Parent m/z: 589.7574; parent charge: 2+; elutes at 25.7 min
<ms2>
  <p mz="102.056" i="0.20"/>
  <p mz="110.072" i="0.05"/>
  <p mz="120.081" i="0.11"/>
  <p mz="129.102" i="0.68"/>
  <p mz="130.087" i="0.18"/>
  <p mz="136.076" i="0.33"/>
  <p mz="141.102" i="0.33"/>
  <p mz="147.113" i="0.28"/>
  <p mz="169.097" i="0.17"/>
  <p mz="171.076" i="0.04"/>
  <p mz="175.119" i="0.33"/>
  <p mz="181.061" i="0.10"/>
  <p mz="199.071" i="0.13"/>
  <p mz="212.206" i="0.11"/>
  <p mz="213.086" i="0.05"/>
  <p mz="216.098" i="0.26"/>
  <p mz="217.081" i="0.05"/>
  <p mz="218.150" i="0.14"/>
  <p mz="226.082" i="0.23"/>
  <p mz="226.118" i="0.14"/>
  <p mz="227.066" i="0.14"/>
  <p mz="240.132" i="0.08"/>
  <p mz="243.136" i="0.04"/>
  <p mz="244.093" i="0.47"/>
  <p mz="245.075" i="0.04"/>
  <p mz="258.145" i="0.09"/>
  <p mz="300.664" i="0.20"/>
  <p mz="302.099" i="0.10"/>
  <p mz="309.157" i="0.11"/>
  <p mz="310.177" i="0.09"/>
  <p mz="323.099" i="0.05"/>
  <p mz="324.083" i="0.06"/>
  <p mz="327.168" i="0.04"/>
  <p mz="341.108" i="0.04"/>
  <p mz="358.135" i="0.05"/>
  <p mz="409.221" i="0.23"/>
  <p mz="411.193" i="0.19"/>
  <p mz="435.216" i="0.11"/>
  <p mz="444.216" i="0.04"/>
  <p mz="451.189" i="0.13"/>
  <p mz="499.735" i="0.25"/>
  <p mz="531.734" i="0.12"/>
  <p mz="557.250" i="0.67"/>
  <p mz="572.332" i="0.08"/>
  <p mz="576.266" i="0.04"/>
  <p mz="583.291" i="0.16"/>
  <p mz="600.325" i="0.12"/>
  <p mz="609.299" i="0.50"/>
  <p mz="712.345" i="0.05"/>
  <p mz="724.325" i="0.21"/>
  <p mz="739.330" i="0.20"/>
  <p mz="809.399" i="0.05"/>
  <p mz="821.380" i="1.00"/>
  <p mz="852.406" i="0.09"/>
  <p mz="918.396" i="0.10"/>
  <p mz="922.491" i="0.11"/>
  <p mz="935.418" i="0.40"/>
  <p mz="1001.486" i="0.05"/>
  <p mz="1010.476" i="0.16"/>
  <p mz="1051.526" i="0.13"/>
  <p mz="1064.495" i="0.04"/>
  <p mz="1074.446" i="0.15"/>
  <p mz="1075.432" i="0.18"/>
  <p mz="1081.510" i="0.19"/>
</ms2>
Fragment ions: 175.119: y1 +R | 409.221: y3 +SF | 609.299: y5 +AE | 724.325: y6 +D | 821.380: y7 +P | 411.193: y7^2+ | 935.418: y8 +N | 244.093: b2 +NE | 358.135: b3 +N | 918.396: y8-17 | 226.082: b2-18 | 227.066: b2-17 | 341.108: b3-17 | 216.098: a2 | 102.056: E immonium | 120.081: F immonium
Leading candidate: NENPDAESFR, probability 0.99
Calculated mass: 1177.5000 Da
Explained intensity: 40%
Bonds covered: 6 of 9
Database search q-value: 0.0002
Source protein: L-serine dehydratase (sdaB, Q17ZW7)
Protein positions: 31-40
Order not fixed by the main ion series: N1-E2, A6-E7, S8-F9

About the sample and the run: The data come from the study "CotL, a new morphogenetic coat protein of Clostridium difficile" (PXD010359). Species of origin: Clostridioides difficile 630. Proteolysis was carried out with trypsin. Note that the data were acquired on Q Exactive HF with HCD fragmentation.